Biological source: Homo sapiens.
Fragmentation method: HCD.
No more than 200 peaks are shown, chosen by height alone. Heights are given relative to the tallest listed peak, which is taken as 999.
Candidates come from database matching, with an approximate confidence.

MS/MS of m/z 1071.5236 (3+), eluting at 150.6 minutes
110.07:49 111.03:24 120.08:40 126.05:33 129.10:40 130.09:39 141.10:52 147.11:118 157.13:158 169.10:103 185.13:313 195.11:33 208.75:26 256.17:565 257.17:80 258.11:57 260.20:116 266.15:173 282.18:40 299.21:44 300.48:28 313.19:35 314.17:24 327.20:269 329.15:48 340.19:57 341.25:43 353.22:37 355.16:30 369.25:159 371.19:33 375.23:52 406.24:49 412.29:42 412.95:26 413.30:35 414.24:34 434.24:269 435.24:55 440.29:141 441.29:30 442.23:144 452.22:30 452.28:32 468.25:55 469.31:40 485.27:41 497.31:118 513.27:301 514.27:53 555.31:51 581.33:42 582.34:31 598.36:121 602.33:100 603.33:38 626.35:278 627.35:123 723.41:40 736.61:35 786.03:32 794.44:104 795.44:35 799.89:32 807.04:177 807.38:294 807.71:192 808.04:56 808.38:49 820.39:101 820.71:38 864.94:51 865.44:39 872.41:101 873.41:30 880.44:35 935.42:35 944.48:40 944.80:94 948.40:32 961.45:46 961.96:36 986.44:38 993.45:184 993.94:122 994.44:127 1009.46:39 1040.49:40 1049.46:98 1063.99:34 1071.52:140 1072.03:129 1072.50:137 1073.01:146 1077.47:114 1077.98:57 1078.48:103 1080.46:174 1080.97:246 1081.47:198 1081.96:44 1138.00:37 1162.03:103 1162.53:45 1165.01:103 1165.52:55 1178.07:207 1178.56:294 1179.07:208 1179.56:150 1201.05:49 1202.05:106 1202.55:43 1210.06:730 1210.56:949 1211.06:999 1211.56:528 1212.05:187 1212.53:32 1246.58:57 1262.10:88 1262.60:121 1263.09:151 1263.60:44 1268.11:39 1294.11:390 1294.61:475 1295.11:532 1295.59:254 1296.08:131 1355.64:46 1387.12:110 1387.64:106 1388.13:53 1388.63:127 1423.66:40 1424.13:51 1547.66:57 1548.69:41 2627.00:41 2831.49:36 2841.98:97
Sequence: ALALAGEPAPPAPAPPEDHPDEEM[Oxidation]GFTIDIK
Estimated confidence: highly likely, 90%
Also possible: none in contention
Modified residues: oxidation on M24; Theoretical neutral mass: 3211.5383 Da; Intensity explained: 52%; Bond coverage: 12 of 30; From protein: Paraspeckle component 1 (PSPC1, Q8WXF1); Species: Homo sapiens; Precursor neutral mass: 3211.549 Da
Peak labels:
1211.06	y22^2+ 2nd isotope
1210.56	y22^2+ isotope
1210.06	y22^2+
256.17	b3
1295.11	y24^2+ 2nd isotope
1211.56	y22^2+ 3rd isotope
1294.61	y24^2+ isotope
1294.11	y24^2+
185.13	b2
626.35	b7
434.24	internal PAPPA
993.45	y17^2+
266.15	internal PAP
369.25	b4
157.13	a2
440.29	b5
1071.52	parent^3+
994.44	y17^2+ 2nd isotope
627.35	b7 isotope
993.94	y17^2+ isotope
598.36	a7
147.11	y1
497.31	b6
260.20	y2
1387.12	y26^2+
794.44	b9
258.11	internal AGE
435.24	internal PAPPA isotope
375.23	y3
110.07	imm. H
1201.05	y22-H2O^2+
961.45	y17-CH4SO^2+
341.25	a4
412.29	a5
129.10	y1-H2O
469.31	a6
723.41	b8
120.08	imm. F
130.09	y1-NH3
313.19	internal ALAG
795.44	b9 isotope
371.19	internal LAGE
355.16	internal AGEP
441.29	b5 isotope